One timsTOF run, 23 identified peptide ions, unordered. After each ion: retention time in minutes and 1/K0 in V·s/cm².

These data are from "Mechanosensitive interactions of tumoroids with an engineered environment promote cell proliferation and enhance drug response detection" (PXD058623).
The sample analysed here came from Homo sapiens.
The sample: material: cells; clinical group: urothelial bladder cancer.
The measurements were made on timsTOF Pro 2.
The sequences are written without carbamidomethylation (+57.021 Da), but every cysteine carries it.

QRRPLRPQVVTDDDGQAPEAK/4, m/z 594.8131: 7.6 min, 1/K0 0.814
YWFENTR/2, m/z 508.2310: 23.2 min, 1/K0 0.829
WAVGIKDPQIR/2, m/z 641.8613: 21.2 min, 1/K0 0.939
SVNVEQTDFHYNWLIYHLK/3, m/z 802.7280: 33.2 min, 1/K0 0.983
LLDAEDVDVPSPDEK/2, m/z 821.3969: 23.8 min, 1/K0 1.018
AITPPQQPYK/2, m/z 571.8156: 11.3 min, 1/K0 0.840
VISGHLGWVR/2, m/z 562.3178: 19.2 min, 1/K0 0.890
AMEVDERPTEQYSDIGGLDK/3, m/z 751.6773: 21.2 min, 1/K0 0.864
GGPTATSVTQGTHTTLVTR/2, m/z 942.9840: 12.5 min, 1/K0 1.174
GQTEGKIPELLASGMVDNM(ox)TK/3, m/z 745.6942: 28.5 min, 1/K0 0.981
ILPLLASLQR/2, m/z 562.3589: 37.8 min, 1/K0 0.891
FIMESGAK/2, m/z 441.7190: 12.0 min, 1/K0 0.763
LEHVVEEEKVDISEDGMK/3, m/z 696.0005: 16.9 min, 1/K0 0.929
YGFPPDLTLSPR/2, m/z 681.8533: 32.9 min, 1/K0 0.941
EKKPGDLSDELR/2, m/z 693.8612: 8.9 min, 1/K0 0.926
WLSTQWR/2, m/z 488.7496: 23.6 min, 1/K0 0.781
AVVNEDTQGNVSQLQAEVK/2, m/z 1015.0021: 20.6 min, 1/K0 1.130
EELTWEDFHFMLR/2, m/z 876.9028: 38.4 min, 1/K0 1.061
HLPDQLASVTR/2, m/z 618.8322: 16.3 min, 1/K0 0.890
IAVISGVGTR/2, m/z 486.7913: 18.0 min, 1/K0 0.786
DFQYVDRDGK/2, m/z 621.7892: 10.3 min, 1/K0 0.892
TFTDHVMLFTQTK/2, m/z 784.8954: 27.0 min, 1/K0 1.025
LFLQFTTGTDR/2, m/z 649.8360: 32.0 min, 1/K0 0.917